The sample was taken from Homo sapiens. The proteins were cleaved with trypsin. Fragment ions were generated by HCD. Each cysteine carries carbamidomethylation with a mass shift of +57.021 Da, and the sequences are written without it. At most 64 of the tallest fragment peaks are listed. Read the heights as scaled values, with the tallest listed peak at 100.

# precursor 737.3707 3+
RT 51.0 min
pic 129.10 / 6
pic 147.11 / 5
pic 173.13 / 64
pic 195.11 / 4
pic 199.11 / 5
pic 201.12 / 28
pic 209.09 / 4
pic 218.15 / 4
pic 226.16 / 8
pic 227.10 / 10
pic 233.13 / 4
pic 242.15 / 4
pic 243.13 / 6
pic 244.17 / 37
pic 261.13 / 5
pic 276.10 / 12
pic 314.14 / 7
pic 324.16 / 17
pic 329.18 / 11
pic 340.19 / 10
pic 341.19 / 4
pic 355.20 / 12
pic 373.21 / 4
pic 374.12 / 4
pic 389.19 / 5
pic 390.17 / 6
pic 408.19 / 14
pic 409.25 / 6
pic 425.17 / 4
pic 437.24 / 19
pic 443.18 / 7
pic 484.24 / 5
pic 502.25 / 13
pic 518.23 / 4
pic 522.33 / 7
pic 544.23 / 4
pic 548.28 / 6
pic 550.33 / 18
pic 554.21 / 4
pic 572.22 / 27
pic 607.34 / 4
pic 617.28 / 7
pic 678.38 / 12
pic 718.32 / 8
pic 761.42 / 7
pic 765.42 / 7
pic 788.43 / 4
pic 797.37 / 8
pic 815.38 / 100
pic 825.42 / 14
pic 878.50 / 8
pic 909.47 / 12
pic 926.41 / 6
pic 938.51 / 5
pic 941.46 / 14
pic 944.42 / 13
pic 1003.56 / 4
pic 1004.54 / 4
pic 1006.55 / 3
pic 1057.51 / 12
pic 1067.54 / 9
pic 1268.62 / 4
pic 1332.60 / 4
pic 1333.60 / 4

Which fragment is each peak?
y1+ +K 147.11; y2+ +P 244.17; y3+ +E 373.21; y4+ +E 502.25; y5+ +D 617.28; y6+ +T 718.32; y7+ +P 815.38; y7++ 408.19; y8+ +E 944.42; y9+ +L 1057.51; y12+ +GAM[Oxidation] 1332.60; y17++ 941.46; b2+ +SL 201.12; b3+ +Q 329.18; b7+ 765.42; b8+ +I 878.50; b10+ +GA 1006.55; y1-H2O+ 129.10; y2-H2O+ 226.16; y3-H2O+ 355.20; y4-H2O+ 484.24; y7-H2O+ 797.37; y8-H2O+ 926.41; y17-CH4SO++ 909.47; a2+ 173.13; int PP 195.11; int PT 199.11; int PE-H2O 209.09; int PE 227.10; int M[Oxidation]L-CO 233.13; int LQ 242.15; int EL 243.13; int M[Oxidation]L 261.13; int GAM[Oxidation] 276.10; int PTD 314.14; int PPE 324.16; int PEL 340.19; int DEE 374.12; int IGAM[Oxidation] 389.19; int M[Oxidation]LE 390.17; int PPEL 437.24; int EPTD 443.18; int PPELI 550.33; int PTDEE 572.22; int PPELIG 607.34; y12+ iso1 1333.60

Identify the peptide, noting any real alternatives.
SLQPPELIGAM[Oxidation]LEPTDEEPK
Reliability: 99%

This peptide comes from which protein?
X antigen family member 2 (XAGE2, Q96GT9), residues 16 to 35.